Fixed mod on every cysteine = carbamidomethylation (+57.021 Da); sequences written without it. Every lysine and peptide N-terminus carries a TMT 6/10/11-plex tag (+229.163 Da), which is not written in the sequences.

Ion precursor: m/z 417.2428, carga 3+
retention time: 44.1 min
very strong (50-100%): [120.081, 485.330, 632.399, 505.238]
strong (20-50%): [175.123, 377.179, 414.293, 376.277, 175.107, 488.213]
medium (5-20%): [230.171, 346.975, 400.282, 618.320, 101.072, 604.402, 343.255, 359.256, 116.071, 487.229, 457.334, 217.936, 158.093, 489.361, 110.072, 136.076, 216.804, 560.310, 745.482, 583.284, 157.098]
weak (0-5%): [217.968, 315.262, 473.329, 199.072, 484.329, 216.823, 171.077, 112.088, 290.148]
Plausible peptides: {"IAAFLQSDR": "99%"}
Modifications: only the fixed ones | Precursor error: +2.9 ppm | Bonds covered: 7 of 8 | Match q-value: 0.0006 | Precursor neutral mass: 1248.707 Da | Residues whose order the peaks leave open: D8-R9
Explained peaks:
y2 290.148
y3 377.179
y4 505.238
y5 618.320
b1 343.255
b2 414.293
b3 485.330
b4 632.399
b5 745.482
y1-17 158.093
y4-18 487.229
y4-17 488.213
a1 315.262
a3 457.334
a4 604.402
Imm-Q 101.072
Imm-R-17 112.088
Imm-F 120.081
whole tag 230.171

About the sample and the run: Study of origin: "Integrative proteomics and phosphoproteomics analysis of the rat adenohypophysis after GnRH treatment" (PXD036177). Material from Rattus norvegicus was analysed. Conditions of this sample: material: adenohypophysis; multiplexed conditions: negative control and GnRH (gonadorelin) treated. Peptides were produced with trypsin as the protease. Mass spectrometer: Q Exactive HF. Fragmentation method: HCD.